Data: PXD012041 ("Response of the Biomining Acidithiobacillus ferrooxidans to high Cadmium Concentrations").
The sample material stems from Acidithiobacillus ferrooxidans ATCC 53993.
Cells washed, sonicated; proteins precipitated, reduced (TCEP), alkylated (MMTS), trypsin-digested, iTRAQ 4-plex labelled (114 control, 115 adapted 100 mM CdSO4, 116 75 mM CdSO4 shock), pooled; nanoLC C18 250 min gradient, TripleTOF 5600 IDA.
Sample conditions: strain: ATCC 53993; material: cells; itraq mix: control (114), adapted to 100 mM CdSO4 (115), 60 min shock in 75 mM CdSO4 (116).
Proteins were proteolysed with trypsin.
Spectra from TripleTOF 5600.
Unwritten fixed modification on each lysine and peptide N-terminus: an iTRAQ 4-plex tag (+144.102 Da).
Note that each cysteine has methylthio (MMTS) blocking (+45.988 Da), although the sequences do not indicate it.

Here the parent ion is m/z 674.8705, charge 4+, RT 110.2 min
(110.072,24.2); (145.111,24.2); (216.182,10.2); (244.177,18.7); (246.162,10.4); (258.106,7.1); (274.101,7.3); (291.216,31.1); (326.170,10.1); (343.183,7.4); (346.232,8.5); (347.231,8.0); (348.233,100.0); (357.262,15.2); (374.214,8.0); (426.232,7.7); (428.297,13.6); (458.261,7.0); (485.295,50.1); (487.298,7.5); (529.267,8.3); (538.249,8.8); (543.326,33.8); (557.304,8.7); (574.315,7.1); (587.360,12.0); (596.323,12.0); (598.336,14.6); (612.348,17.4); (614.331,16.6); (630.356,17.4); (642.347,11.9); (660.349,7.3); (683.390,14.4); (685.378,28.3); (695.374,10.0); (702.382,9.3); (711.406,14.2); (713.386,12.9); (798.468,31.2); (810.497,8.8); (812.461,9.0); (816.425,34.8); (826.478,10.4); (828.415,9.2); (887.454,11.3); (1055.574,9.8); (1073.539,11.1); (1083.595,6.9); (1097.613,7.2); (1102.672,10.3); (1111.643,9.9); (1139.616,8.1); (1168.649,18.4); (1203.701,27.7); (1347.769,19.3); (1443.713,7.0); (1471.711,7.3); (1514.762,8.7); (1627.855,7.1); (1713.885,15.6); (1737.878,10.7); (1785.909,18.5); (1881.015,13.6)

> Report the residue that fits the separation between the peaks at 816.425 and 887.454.
The two peaks differ by 71.029; this matches alanine (A), residue mass 71.037.

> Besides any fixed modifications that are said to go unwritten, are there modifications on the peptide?
The answer is no.

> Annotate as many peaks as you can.
y1 +K at 291.216; y2 +G at 348.233; y3 +H at 485.295; y4 +E at 614.331; y5 +A at 685.378; y6 +L at 798.468; y9 +EAL at 1111.643; y10 +G at 1168.649; y14^2+ at 812.461; y17 +AAD at 1881.015; b1 +V at 244.177; b2 +L at 357.262; b3 +A at 428.297; b4 +D at 543.326; b5 +S at 630.356; b7 +AD at 816.425; b8 +A at 887.454; b10 +AD at 1073.539; b17 at 1785.909; y4-H2O at 596.323; b5-H2O at 612.348; b6-H2O at 683.390; a1 at 216.182; internal ADA at 258.106; internal ADS at 274.101; Imm-H at 110.072; whole tag at 145.111

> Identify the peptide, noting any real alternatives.
VLADSADAADLSVRGEALLAEHGK (confidence 99%)

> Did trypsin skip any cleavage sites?
After R14; 1 in total.

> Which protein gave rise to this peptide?
Uncharacterized protein (DN052_08180, A0A2W1K453), residues 84 to 107.

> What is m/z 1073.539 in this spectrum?
The ion b10 gives the peak at m/z 1073.539; it corresponds to the first 10 residues (VLADSADAAD), charge 1+.